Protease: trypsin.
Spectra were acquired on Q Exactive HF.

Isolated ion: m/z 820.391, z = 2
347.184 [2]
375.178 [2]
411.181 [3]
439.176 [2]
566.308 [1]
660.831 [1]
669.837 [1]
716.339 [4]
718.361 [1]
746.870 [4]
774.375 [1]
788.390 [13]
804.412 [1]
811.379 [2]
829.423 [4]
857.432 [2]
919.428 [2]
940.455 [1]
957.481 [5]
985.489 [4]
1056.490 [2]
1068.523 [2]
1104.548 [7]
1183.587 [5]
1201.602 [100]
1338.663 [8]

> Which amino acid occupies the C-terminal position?
R, arginine.

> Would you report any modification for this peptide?
Yes, this peptide has oxidation on M1.

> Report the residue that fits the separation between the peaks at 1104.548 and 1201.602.
The gap comes to 97.054. The residue that fits is proline (P), residue mass 97.053.

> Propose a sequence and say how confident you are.
M[Oxidation]GPHPFQLSFSYGR
Posterior probability: 99%

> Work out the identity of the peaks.
375.18,b4-CH4SO
411.18,a4
439.18,b4
660.83,y11-H2O^2+
669.84,y11^2+
716.34,y6
718.36,y12^2+
746.87,y13^2+
788.39,parent-CH4SO^2+
811.38,parent-H2O^2+
829.42,y7
940.46,y8-NH3
957.48,y8
1104.55,y9
1183.59,y10-H2O
1201.60,y10
1338.66,y11

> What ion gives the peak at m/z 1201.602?
What appears at m/z 1201.602 is y10, namely the last 10 residues (PFQLSFSYGR), charge 1+.

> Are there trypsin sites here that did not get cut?
It has none.

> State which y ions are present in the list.
y6, y7, y8, y9, y10, y11, y12 and y13.